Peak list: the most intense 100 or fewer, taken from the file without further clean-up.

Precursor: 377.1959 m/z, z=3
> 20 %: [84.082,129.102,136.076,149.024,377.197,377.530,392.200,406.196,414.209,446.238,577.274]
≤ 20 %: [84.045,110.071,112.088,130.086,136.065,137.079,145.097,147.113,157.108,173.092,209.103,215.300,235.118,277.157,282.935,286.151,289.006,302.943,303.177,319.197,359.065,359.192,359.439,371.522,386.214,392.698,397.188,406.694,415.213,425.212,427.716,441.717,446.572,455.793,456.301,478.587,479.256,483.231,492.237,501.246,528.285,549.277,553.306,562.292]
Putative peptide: REQYPHATK (99%)
Mods: none; Molecular formula: C49H76N16O15; Precursor error: -1.5 ppm; Explained intensity: 67%; Backbone bonds with an ion: 6 of 8; Order not fixed by the main ion series: R1-E2, P5-H6
Identified fragments:
| m/z | ion |
|---|---|
| 136.076 | imm Y |
| 414.209 | b3 |
| 377.197 | precursor^3 |
| 406.196 | b6^2 |
| 84.082 | imm K-NH3 |
| 577.274 | b4 |
| 129.102 | y1-H2O |
| 377.530 | precursor^3 M+1 |
| 130.086 | y1-NH3 |
| 110.071 | imm H |
| 549.277 | a4 |
| 235.118 | internal PH |
| 209.103 | internal HA |
| 553.306 | y5 |
| 319.197 | y3 |
| 147.113 | y1 |
| 415.213 | b3 M+1 |
| 112.088 | imm R-NH3 |
| 84.045 | imm E-H2O |
| 145.097 | internal AT-CO |
| 492.237 | b8^2 |
| 441.717 | b7^2 |
| 286.151 | b2 |
| 277.157 | y5^2 |
| 137.079 | imm Y M+1 |
| 371.522 | precursor-NH3^3 |
| 173.092 | internal AT |
| 386.214 | a3 |
| 397.188 | b3-NH3 |
| 483.231 | b8-H2O^2 |

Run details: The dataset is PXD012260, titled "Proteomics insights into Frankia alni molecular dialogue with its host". Organism(s): Frankia alni ACN14a. Protease for the digest: trypsin. Data were collected on Q Exactive.